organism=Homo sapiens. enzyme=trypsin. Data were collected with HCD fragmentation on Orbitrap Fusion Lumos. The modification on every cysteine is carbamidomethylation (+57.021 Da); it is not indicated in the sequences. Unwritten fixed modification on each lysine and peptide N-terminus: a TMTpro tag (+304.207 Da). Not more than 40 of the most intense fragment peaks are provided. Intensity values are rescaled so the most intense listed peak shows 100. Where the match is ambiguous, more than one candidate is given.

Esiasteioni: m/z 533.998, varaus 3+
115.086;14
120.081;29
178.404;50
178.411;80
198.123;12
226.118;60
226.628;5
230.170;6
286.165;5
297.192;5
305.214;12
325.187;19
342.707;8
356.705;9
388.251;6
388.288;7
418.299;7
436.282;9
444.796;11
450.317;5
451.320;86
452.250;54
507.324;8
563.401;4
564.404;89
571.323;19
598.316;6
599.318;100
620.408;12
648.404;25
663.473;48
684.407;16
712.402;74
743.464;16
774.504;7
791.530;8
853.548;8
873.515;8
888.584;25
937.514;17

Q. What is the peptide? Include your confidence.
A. M(+15.99)FLPQVIK
Reliability: high, 99%
Lower-ranked matches: none close

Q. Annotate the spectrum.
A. imm F = 120.081 | PQ-CO internal = 198.123 | PQ internal = 226.118 | whole tag = 305.214 | PQV internal = 325.187 | y(5)-NH3 2+ = 436.282 | y(5) 2+ = 444.796 | y(1) = 451.320 | b(1) = 452.250 | y(2) = 564.404 | a(2) = 571.323 | b(2) = 599.318 | b(3)-CH4SO = 648.404 | y(3) = 663.473 | a(3) = 684.407 | b(3) = 712.402 | y(4)-NH3 = 774.504 | y(4) = 791.530 | b(5)-CH4SO = 873.515 | y(5) = 888.584 | b(5) = 937.514

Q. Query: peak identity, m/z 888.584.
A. m/z 888.584 is y(5): the last 5 residues (PQVIK), charge 1+.

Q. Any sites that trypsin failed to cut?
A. Zero.